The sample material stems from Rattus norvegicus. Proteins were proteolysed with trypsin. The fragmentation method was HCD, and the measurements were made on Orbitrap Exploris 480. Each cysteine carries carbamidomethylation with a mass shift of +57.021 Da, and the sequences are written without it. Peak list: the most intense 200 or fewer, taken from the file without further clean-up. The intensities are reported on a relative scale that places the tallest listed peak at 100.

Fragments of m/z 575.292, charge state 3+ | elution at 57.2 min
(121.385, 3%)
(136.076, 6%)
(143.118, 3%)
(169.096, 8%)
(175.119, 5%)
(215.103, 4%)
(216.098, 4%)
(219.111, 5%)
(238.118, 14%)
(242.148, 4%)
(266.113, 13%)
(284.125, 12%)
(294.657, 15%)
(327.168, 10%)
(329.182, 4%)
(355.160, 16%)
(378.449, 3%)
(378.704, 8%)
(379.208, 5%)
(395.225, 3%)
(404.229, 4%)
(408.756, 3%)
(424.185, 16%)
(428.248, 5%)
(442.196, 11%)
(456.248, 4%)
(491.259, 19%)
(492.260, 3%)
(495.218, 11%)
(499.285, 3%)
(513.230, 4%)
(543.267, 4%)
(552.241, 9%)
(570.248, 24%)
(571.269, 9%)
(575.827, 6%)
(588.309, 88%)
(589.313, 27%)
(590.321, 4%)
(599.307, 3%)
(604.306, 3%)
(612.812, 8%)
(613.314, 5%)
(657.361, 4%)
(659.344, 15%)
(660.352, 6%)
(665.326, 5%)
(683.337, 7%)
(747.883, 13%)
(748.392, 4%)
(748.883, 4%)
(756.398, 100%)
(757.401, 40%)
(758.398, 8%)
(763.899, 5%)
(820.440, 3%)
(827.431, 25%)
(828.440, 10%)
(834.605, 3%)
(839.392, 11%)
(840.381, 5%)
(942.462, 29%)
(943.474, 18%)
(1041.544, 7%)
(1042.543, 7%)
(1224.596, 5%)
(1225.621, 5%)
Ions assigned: 169.10 = int. AP | 175.12 = y1 | 215.10 = int. VD | 216.10 = int. SAG | 242.15 = int. AGL | 266.11 = b3-H2O | 284.13 = b3 | 294.66 = y6^2+ | 327.17 = a4 | 329.18 = int. SAGL | 355.16 = b4 | 378.70 = y8^2+ | 379.21 = y8^2+ isotope | 404.23 = y4 | 424.19 = b5-H2O | 442.20 = b5 | 491.26 = y5 | 492.26 = y5 isotope | 495.22 = b6-H2O | 513.23 = b6 | 552.24 = b7-H2O | 570.25 = b7 | 588.31 = y6 | 589.31 = y6 isotope | 590.32 = y6 2nd isotope | 659.34 = y7 | 660.35 = y7 isotope | 665.33 = b8-H2O | 683.34 = b8 | 747.88 = y17-NH3^2+ | 756.40 = y8 | 757.40 = y8 isotope | 758.40 = y8 2nd isotope | 827.43 = y9 | 828.44 = y9 isotope | 942.46 = y10 | 1041.54 = y11 | 1042.54 = y11 isotope
ID: [Gln->pyro-Glu]-QTAASAGLVDAPAPSAASR
ID confidence: high, 99%
PTMs: cyclisation to pyroglutamate on the N-terminus
Calculated monoisotopic mass: 1722.8537 Da
Intensity explained: 79%
Bonds covered: 14 of 18
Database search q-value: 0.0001
Protein match: Synapsin-2 (Syn2, Q63537)
Position in protein: 94-112
Organism: Rattus norvegicus
Measured neutral mass: 1722.854 Da
Order taken from the database: Q1-A3, A16-S18